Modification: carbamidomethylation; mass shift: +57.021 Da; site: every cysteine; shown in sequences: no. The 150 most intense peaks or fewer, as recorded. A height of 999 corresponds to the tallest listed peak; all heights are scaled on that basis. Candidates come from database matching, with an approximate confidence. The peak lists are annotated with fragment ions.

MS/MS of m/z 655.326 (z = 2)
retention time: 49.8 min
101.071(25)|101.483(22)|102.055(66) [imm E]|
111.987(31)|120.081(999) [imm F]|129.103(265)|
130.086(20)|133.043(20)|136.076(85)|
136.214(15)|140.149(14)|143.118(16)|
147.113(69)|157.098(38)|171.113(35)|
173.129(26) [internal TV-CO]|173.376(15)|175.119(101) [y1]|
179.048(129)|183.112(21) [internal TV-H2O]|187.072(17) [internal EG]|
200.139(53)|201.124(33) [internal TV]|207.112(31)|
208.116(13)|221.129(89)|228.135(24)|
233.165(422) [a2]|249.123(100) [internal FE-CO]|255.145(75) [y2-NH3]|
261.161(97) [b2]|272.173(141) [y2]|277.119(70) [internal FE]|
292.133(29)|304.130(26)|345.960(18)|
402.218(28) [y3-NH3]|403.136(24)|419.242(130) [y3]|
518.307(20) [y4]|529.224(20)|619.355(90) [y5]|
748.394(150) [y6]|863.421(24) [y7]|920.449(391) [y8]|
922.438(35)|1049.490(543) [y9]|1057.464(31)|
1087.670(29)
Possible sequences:
- LFEGDETVFPR	near certain
Elemental formula: C60H88N14O19
Monoisotopic mass: 1308.6350 Da
Intensity explained: 74%
Bonds covered: 9 of 10
Measured neutral mass: 1308.637 Da
Stretches of unproven order: L1-F2

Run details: Sample conditions: organism: Treponema pedis; material: cell pellet. Proteins were digested with trypsin. Acquired on Q Exactive.